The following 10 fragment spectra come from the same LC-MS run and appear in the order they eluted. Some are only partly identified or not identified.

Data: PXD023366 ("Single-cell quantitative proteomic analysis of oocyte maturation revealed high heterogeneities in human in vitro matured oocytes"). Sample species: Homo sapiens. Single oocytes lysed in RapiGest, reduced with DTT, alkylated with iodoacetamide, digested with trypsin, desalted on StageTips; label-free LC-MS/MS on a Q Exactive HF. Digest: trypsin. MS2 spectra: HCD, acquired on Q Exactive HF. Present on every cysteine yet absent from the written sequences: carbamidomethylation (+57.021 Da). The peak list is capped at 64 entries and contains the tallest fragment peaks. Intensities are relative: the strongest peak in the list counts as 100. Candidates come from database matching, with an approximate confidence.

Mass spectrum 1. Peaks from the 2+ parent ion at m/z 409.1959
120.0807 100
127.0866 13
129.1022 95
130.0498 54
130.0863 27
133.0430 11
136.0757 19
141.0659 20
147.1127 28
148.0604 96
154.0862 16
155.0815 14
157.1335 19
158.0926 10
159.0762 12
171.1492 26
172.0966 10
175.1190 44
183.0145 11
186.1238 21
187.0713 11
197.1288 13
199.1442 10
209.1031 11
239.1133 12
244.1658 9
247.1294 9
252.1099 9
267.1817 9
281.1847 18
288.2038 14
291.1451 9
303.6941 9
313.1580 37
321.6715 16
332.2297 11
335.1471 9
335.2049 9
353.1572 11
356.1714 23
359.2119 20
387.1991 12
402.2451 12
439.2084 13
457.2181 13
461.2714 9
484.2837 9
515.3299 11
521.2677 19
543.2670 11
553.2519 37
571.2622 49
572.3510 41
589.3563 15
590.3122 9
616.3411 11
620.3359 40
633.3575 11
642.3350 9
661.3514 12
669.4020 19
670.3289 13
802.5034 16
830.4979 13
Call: FAHTNVE (90%)
Mods: none
Fragment ions: 120.0807 imm(F), 130.0498 y1-H2O, 148.0604 y1, 247.1294 y2, 335.1471 internal HTN-H2O, 353.1572 internal HTN, 356.1714 b3, 439.2084 b4-H2O, 457.2181 b4, 543.2670 a5, 553.2519 b5-H2O, 571.2622 b5, 642.3350 a6, 670.3289 b6

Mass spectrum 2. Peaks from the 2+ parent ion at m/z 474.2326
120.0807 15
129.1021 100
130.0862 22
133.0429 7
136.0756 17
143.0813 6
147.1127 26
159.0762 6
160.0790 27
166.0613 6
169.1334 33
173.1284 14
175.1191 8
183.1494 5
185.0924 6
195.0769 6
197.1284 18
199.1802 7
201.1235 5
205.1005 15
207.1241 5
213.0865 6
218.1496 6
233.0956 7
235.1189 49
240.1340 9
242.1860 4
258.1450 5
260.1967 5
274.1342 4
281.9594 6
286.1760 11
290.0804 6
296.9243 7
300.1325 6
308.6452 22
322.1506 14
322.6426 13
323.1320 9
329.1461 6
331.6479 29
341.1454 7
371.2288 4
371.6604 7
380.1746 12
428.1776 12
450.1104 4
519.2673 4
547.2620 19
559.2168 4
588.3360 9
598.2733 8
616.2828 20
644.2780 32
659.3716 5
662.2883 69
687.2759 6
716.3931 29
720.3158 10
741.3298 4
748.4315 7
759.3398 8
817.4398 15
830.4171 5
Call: PHSPQDPVA (95%)
Mods: none
Fragment ions: 207.1241 a2, 235.1189 b2, 274.1342 b5²⁺, 286.1760 y3, 322.1506 b3, 322.6426 b6-H2O²⁺, 323.1320 b6-NH3²⁺, 331.6479 b6²⁺, 341.1454 internal PQD, 371.6604 b7-NH3²⁺, 380.1746 b7²⁺, 428.1776 internal SPQD, 519.2673 a5, 547.2620 b5, 644.2780 b6-H2O, 662.2883 b6, 741.3298 b7-H2O, 759.3398 b7

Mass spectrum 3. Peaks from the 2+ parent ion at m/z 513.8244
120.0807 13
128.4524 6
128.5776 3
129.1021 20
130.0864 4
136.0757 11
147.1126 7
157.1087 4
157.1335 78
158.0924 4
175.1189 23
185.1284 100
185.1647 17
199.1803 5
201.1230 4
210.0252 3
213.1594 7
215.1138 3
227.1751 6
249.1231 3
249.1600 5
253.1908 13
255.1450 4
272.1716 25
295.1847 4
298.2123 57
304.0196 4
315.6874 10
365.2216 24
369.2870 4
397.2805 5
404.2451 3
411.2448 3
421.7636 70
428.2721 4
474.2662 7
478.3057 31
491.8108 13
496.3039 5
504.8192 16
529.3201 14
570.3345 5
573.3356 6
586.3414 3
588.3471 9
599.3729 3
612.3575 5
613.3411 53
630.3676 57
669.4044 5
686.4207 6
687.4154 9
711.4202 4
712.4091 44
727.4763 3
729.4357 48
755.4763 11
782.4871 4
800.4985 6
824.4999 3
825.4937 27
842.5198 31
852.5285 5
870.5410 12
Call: ALLVTTRPR (99%)
Mods: none
Fragment ions: 157.1087 y1-H2O, 157.1335 a2, 158.0924 y1-NH3, 175.1189 y1, 185.1284 b2, 185.1647 internal LV-CO, 199.1803 internal LL-CO, 201.1230 internal VT, 213.1594 internal LV, 227.1751 internal LL, 255.1450 y2-NH3, 272.1716 y2, 298.2123 b3, 315.6874 y5²⁺, 365.2216 y6²⁺, 369.2870 a4, 397.2805 b4, 411.2448 y3-NH3, 421.7636 y7²⁺, 428.2721 y3, 478.3057 y8²⁺, 504.8192 precursor-H2O²⁺, 529.3201 y4, 599.3729 b6, 612.3575 y5-H2O, 613.3411 y5-NH3, 630.3676 y5, 711.4202 y6-H2O, 712.4091 y6-NH3, 729.4357 y6, 755.4763 b7, 825.4937 y7-NH3, 842.5198 y7, 852.5285 b8

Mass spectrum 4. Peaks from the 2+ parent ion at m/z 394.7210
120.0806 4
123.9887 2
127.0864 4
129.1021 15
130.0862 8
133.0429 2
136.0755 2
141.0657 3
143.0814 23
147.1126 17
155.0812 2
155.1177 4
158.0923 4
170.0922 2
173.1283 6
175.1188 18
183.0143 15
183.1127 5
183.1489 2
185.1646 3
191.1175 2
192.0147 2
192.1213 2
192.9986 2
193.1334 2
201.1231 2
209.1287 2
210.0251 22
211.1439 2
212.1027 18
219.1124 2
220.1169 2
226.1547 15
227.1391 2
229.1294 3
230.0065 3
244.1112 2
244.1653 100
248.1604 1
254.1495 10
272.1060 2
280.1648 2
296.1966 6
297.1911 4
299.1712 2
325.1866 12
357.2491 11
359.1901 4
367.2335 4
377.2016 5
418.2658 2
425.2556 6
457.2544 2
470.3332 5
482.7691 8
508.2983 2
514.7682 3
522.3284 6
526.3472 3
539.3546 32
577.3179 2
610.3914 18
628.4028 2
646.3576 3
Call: none found

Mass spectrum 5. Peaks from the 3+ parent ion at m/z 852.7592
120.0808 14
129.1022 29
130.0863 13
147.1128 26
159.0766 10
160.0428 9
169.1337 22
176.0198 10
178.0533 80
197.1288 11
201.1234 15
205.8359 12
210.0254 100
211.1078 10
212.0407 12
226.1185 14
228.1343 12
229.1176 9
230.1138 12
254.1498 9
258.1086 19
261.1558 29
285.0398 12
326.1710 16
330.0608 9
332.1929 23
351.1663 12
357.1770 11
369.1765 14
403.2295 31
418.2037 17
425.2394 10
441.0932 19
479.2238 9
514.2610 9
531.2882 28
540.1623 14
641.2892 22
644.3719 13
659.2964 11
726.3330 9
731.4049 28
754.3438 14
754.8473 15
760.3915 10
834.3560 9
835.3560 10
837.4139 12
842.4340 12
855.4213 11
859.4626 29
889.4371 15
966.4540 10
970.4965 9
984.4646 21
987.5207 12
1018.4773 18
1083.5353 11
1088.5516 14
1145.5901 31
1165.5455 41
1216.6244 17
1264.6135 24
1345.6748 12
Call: EVGTQGSPVEVQEAGTQQSLQAANK (99%)
Mods: none
Fragment ions: 129.1022 y1-H2O, 130.0863 y1-NH3, 147.1128 y1, 159.0766 internal GT, 169.1337 internal PV-CO, 197.1288 internal PV, 201.1234 a2, 211.1078 b2-H2O, 228.1343 internal VQ, 229.1176 b2, 230.1138 internal TQ, 258.1086 internal QE, 261.1558 y2, 326.1710 internal PVE, 332.1929 y3, 357.1770 internal EVQ, 369.1765 b4-H2O, 403.2295 y4, 425.2394 internal PVEV, 514.2610 y5-NH3, 531.2882 y5, 641.2892 b7-H2O, 644.3719 y6, 659.2964 b7, 731.4049 y7, 837.4139 b9-H2O, 842.4340 y8-NH3, 855.4213 b9, 859.4626 y8, 966.4540 b10-H2O, 970.4965 y9-NH3, 984.4646 b10, 987.5207 y9, 1083.5353 b11, 1145.5901 y11, 1216.6244 y12, 1345.6748 y13

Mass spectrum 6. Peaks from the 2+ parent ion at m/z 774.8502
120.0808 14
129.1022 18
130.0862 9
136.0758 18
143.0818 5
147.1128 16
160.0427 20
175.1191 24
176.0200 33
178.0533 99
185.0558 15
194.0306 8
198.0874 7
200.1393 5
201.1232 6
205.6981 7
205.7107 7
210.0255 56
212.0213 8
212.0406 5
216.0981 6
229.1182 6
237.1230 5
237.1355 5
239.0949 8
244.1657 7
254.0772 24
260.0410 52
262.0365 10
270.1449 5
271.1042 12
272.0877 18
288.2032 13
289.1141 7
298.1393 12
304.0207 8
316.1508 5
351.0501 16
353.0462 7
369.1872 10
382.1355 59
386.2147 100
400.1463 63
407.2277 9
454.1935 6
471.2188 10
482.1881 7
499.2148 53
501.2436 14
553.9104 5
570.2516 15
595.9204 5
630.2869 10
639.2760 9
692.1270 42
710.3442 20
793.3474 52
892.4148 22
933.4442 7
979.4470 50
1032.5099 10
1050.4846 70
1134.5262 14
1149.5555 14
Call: SN[Ammonia-loss]SQVASVYEDPNR (55%); SNSQ[Ammonia-loss]VASVYEDPNR (20%)
The site of the modification is ambiguous.
Fragment ions, taking the likeliest candidate: 136.0758 imm(Y), 175.1191 y1, 185.0558 b2, 198.0874 internal SQ-H2O, 216.0981 internal SQ, 254.0772 b3-H2O, 272.0877 b3, 369.1872 y3-NH3, 382.1355 b4-H2O, 386.2147 y3, 400.1463 b4, 471.2188 a5, 482.1881 b5-NH3, 499.2148 b5, 501.2436 y4, 570.2516 b6, 630.2869 y5, 639.2760 b7-H2O, 793.3474 y6, 892.4148 y7, 979.4470 y8, 1050.4846 y9, 1149.5555 y10

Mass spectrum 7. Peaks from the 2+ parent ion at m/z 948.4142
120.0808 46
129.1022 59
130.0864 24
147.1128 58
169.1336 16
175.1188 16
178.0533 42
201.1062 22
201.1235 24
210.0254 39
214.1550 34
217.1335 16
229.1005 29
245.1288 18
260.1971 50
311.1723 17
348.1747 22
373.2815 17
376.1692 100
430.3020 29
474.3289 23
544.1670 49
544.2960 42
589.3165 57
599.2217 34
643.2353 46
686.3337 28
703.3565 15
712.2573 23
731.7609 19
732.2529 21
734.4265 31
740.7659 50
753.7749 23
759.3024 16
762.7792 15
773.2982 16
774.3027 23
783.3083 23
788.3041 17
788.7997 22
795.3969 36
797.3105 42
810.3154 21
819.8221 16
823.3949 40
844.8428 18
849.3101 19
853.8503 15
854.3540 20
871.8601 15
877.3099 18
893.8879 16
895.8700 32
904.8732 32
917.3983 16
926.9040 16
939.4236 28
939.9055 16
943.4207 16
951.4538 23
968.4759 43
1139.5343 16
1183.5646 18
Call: MPFPVNHGASSEDTLLK plus an iron(III) ion in place of three protons (+52.911 Da), site not determined (90%)
Fragment ions: 120.0808 imm(F), 129.1022 y1-H2O, 130.0864 y1-NH3, 147.1128 y1, 201.1062 a2, 229.1005 b2, 260.1971 y2, 311.1723 internal PVN, 348.1747 a3, 373.2815 y3, 376.1692 b3, 474.3289 y4, 686.3337 b6, 795.3969 a7, 823.3949 b7, 939.9055 precursor-NH3²⁺, 951.4538 b9

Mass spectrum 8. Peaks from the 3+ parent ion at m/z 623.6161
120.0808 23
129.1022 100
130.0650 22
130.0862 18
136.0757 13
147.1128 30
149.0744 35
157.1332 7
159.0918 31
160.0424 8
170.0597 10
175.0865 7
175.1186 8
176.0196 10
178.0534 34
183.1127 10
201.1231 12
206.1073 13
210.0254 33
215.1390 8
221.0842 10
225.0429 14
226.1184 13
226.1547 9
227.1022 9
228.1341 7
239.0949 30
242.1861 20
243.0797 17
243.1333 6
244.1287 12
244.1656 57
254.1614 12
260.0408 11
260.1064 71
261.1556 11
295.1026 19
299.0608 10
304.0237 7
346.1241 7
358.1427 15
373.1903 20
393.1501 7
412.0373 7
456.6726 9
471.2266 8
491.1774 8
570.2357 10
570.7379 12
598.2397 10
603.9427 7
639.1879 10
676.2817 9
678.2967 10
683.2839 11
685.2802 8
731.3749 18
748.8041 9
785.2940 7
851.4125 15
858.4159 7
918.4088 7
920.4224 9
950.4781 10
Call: MQLKPMEINPEMLNK, carrying an iron(III) ion in place of three protons (+52.911 Da) at an undetermined site (40%)
Fragment ions: 129.1022 y1-H2O, 130.0862 y1-NH3, 147.1128 y1, 243.0797 b2-NH3, 244.1287 y2-NH3, 260.1064 b2, 261.1556 y2, 358.1427 internal PEM, 373.1903 b3, 471.2266 internal PEML, 570.7379 y9²⁺, 731.3749 y6

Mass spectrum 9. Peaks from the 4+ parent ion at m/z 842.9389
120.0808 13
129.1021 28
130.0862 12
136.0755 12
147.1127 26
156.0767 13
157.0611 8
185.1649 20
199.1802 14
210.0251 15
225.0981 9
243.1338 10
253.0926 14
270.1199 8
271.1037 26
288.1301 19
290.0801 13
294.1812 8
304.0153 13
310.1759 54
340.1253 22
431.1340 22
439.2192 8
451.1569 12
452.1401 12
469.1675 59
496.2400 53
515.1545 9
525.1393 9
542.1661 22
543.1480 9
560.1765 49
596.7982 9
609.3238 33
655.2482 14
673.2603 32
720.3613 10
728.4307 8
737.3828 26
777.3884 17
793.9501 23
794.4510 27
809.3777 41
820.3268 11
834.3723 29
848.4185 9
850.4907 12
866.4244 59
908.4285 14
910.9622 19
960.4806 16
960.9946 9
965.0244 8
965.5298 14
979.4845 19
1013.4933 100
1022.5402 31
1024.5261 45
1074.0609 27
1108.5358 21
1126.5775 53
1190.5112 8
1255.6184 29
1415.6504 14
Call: SGTYSRKPLLPYTPGSDVAGVIEAVGDNASAFK selected as M+1 (90%)
Mods: none
Fragment ions: 120.0808 imm(F), 129.1021 y1-H2O, 130.0862 y1-NH3, 136.0755 imm(Y), 147.1127 y1, 294.1812 y2, 809.3777 y8, 866.4244 y18-H2O²⁺, 910.9622 b17²⁺, 979.4845 y10, 1024.5261 b20²⁺, 1074.0609 b21²⁺, 1108.5358 y11

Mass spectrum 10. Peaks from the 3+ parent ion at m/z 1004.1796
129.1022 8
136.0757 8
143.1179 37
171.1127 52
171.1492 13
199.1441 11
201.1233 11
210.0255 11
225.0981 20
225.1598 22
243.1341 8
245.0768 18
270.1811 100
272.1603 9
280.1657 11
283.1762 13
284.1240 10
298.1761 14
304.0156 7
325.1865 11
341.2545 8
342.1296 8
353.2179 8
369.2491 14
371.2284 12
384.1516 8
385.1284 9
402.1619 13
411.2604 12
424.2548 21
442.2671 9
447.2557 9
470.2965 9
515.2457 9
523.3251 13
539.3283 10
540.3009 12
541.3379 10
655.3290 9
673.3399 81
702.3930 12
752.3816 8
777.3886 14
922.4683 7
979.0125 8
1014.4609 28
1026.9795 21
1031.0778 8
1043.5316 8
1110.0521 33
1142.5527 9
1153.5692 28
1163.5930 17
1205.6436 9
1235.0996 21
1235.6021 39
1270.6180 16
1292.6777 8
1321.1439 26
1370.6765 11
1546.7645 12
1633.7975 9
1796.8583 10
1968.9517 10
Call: SLGSLTIAEPAMIAECKTRTEVFEISR selected as M+1 (40%); KYDLESASAILPSSAIEDPDLGSLGKM[Oxidation]GK selected as M+2 (5%)
More than one peptide fits the precursor and some of the fragments.
Fragment ions, taking the likeliest candidate: 201.1233 b2, 1153.5692 b12-H2O